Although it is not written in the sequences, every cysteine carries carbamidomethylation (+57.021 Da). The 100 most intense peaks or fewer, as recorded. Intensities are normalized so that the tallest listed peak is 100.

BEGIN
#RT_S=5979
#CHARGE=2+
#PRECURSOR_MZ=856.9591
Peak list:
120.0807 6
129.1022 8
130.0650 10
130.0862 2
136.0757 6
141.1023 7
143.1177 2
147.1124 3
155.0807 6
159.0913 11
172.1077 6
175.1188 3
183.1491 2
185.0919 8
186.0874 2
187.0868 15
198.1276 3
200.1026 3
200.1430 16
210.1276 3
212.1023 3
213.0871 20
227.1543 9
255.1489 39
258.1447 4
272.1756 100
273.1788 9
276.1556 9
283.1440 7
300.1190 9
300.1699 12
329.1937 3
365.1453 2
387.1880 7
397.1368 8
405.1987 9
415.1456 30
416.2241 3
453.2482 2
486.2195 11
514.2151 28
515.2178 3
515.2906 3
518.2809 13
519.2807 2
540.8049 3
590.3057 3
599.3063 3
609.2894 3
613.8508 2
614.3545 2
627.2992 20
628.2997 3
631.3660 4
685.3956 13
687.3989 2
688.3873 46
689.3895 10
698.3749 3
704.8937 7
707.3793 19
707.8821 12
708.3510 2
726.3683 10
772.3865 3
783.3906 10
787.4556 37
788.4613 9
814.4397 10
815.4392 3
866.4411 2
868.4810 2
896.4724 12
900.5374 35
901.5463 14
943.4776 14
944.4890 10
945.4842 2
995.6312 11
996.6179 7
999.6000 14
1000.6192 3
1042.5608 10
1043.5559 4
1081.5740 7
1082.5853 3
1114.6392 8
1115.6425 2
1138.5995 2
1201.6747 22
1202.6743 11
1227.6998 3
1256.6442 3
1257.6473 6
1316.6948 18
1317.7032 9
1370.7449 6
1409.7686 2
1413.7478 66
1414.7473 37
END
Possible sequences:
  WIPDSDVIVGIIEEK - 99%
Modifications: none | Molecular formula: C79H125N17O25 | Precursor mass error: +0.2 ppm | Intensity explained: 65% | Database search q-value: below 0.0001 | Order not shown by the fragments: W1-I2
Ions assigned: 147.1124 y1; 276.1556 y2; 405.1987 y3; 518.2809 y4; 631.3660 y5; 688.3873 y6; 787.4556 y7; 900.5374 y8; 999.6000 y9; 1114.6392 y10; 1201.6747 y11; 1316.6948 y12; 1413.7478 y13; 707.3793 y13++; 300.1699 b2; 129.1022 y1-H2O; 130.0862 y1-NH3; 258.1447 y2-H2O; 387.1880 y3-H2O; 698.3749 y13-H2O++; 272.1756 a2; 185.0919 internal PD-CO; 213.0871 internal PD; 300.1190 internal PDS; 415.1456 internal PDSD; 514.2151 internal PDSDV; 627.2992 internal PDSDVI; 159.0913 imm. W; 273.1788 a2 isotope; 515.2178 internal PDSDV isotope; 519.2807 y4 isotope; 628.2997 internal PDSDVI isotope; 689.3895 y6 isotope; 707.8821 y13++ isotope; 788.4613 y7 isotope; 901.5463 y8 isotope; 1115.6425 y10 isotope; 1202.6743 y11 isotope; 1317.7032 y12 isotope; 1414.7473 y13 isotope

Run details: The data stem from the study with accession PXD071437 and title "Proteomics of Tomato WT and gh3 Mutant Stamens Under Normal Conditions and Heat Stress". Sample from Solanum lycopersicum. Recorded for this sample: strain: Micro-Tom; material: stamens from 10 mm floral buds. The digest was prepared with trypsin. Acquisition instrument: Q Exactive.